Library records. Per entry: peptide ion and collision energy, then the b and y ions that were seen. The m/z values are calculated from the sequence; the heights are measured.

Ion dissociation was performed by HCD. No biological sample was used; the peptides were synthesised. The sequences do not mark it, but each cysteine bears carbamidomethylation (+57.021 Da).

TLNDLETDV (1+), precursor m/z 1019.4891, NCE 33
-----
215.139(82) (b(2))
233.113(6) (y(2))
329.182(32) (b(3))
334.161(6) (y(3))
444.209(100) (b(4))
557.293(14) (b(5))
-----

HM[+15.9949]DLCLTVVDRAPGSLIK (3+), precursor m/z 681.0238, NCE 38
-----
147.113(100) (y(1))
260.197(36) (y(2))
285.102(32) (b(2))
400.129(17) (b(3))
421.266(5) (y(8)^2+)
444.191(6) (b(7)^2+)
513.213(19) (b(4))
614.387(15) (y(6))
673.243(21) (b(5))
678.824(4) (b(11)^2+)
791.379(4) (b(14)^2+)
834.895(19) (b(15)^2+)
841.525(18) (y(8))
891.437(7) (b(16)^2+)
956.552(12) (y(9))
1055.621(28) (y(10))
1154.689(11) (y(11))
1255.737(23) (y(12))
1368.821(4) (y(13))
-----

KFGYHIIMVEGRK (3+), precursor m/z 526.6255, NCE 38
-----
147.113(13) (y(1))
276.171(2) (b(2))
317.161(30) (b(5)^2+)
360.235(33) (y(3))
373.703(11) (b(6)^2+)
416.739(4) (y(7)^2+)
430.245(6) (b(7)^2+)
489.278(32) (y(4))
495.765(2) (b(8)^2+)
496.255(12) (b(4))
541.811(9) (y(9)^2+)
588.346(45) (y(5))
633.314(89) (b(5))
651.853(5) (y(11)^2+)
716.382(2) (b(12)^2+)
719.387(100) (y(6))
725.387(7) (y(12)^2+)
746.398(20) (b(6))
832.471(77) (y(7))
859.482(4) (b(7))
945.555(22) (y(8))
990.523(2) (b(8))
1082.614(3) (y(9))
-----

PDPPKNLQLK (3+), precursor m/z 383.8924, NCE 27
-----
147.113(10) (y(1))
213.087(36) (b(2))
251.173(1) (y(4)^2+)
260.197(8) (y(2))
268.147(2) (b(5)^2+)
308.195(1) (y(5)^2+)
310.140(9) (b(3))
325.169(1) (b(6)^2+)
372.242(3) (y(6)^2+)
381.711(1) (b(7)^2+)
388.255(4) (y(3))
407.193(6) (b(4))
420.769(22) (y(7)^2+)
445.740(1) (b(8)^2+)
469.295(100) (y(8)^2+)
501.340(8) (y(4))
526.809(4) (y(9)^2+)
535.287(1) (b(5))
615.382(16) (y(5))
649.330(1) (b(6))
743.477(5) (y(6))
762.414(1) (b(7))
840.530(16) (y(7))
890.473(1) (b(8))
-----

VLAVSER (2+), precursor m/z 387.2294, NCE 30
-----
175.119(8) (y(1))
213.160(19) (b(2))
245.635(1) (y(4)^2+)
284.197(4) (b(3))
304.162(1) (y(2))
337.695(1) (y(6)^2+)
391.194(13) (y(3))
490.262(19) (y(4))
561.299(100) (y(5))
674.383(19) (y(6))
-----

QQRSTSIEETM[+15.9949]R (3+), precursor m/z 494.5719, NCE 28
-----
175.119(8) (y(1))
207.116(1) (b(3)^2+)
212.105(3) (y(3)^2+)
250.632(1) (b(4)^2+)
257.124(1) (b(2))
276.626(1) (y(4)^2+)
301.156(4) (b(5)^2+)
322.154(7) (y(2))
341.147(4) (y(5)^2+)
344.672(16) (b(6)^2+)
397.689(8) (y(6)^2+)
401.214(5) (b(7)^2+)
413.226(1) (b(3))
423.202(29) (y(3))
441.205(1) (y(7)^2+)
465.736(8) (b(8)^2+)
491.729(1) (y(8)^2+)
500.258(1) (b(4))
530.257(2) (b(9)^2+)
535.245(1) (y(9)^2+)
552.245(58) (y(4))
580.781(3) (b(10)^2+)
601.305(7) (b(5))
613.296(8) (y(10)^2+)
654.298(7) (b(11)^2+)
677.325(7) (y(11)^2+)
681.287(100) (y(5))
688.337(46) (b(6))
794.371(11) (y(6))
801.421(16) (b(7))
881.403(5) (y(7))
930.464(4) (b(8))
1059.506(1) (b(9))
-----

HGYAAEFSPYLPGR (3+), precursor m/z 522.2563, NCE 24
-----
165.100(2) (y(3)^2+)
175.119(2) (y(1))
195.088(1) (b(2))
221.642(1) (y(4)^2+)
232.140(1) (y(2))
250.616(1) (b(5)^2+)
303.174(1) (y(5)^2+)
315.138(4) (b(6)^2+)
329.193(29) (y(3))
351.700(100) (y(6)^2+)
358.151(2) (b(3))
388.672(7) (b(7)^2+)
395.216(17) (y(7)^2+)
429.188(4) (b(4))
432.188(16) (b(8)^2+)
442.277(19) (y(4))
468.751(1) (y(8)^2+)
480.714(2) (b(9)^2+)
500.225(12) (b(5))
562.246(1) (b(10)^2+)
605.341(23) (y(5))
629.268(59) (b(6))
702.393(87) (y(6))
776.336(32) (b(7))
789.425(10) (y(7))
863.368(23) (b(8))
936.494(2) (y(8))
1123.484(3) (b(10))
1236.568(1) (b(11))
-----